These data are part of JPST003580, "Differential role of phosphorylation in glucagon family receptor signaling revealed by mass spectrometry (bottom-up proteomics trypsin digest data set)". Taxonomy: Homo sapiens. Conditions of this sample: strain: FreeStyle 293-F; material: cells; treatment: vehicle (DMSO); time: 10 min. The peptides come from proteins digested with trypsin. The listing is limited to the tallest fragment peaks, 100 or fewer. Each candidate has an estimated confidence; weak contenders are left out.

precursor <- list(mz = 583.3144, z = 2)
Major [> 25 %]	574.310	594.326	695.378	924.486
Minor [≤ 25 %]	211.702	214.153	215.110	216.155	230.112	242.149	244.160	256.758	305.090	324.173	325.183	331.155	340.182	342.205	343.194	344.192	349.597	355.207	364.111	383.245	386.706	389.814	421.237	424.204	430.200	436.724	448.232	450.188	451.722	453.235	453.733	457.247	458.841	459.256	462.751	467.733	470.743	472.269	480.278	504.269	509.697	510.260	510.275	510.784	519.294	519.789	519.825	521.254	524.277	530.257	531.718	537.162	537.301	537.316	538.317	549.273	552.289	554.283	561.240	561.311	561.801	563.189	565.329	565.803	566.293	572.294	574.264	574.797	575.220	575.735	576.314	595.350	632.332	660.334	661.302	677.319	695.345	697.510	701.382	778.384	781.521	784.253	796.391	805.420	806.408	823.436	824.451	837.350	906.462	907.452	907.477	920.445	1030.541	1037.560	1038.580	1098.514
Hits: {"(+57.02)-ALTQTGGPHVK": "80%", "anything else": "20%"}
Measured neutral mass: 1164.614 Da
Annotation: 383.245 y3; 537.316 y5; 594.326 y6; 695.378 y7; 823.436 y8; 924.486 y9; 462.751 y9++; 1037.560 y10; 519.294 y10++; 242.149 b2; 343.194 b3; 572.294 b5; 920.445 b9; 510.260 b10++; 805.420 y8-H2O; 806.408 y8-NH3; 906.462 y9-H2O; 907.452 y9-NH3; 453.733 y9-H2O++; 510.275 y10-H2O++; 510.784 y10-NH3++; 325.183 b3-H2O; 453.235 b4-H2O; 554.283 b5-H2O; 451.722 b9-H2O++; 214.153 a2; 574.310 parent-H2O++; 574.797 parent-NH3++; 230.112 int(TQ)